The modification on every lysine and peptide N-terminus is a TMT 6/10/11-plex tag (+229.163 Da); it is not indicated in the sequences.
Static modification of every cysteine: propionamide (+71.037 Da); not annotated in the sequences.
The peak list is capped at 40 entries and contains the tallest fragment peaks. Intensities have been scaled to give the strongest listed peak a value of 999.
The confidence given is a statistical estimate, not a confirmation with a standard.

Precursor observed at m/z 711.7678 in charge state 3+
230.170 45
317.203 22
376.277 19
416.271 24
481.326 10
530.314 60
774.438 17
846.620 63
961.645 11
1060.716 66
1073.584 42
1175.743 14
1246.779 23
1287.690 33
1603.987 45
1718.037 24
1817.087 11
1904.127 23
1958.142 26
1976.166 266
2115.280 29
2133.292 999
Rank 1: SVNPFLADVDKLK 0.99
Modified residues: only the fixed ones; Calculated monoisotopic mass: 2132.2814 Da; Mass error: +0.1 ppm; Measured neutral mass: 2132.282 Da
Fragment annotation:
  376.28 y1
  846.62 y3
  961.65 y4
  481.33 y4(2+)
  1060.72 y5
  1175.74 y6
  1246.78 y7
  1603.99 y10
  1718.04 y11
  1817.09 y12
  317.20 b1
  416.27 b2
  530.31 b3
  774.44 b5
  1073.58 b8
  1287.69 b10
  2133.29 precursor
  230.17 intact tag

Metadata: Biological source: Mus musculus. Recorded for this sample: material: brain myelin; mixed conditions: wild type and FA2H knockout at 6, 13 and 17 months. The digest was prepared with trypsin. The spectra were recorded on LTQ Orbitrap Velos. Processing: isotope clusters collapsed and converted to charge 1; other peaks left as measured.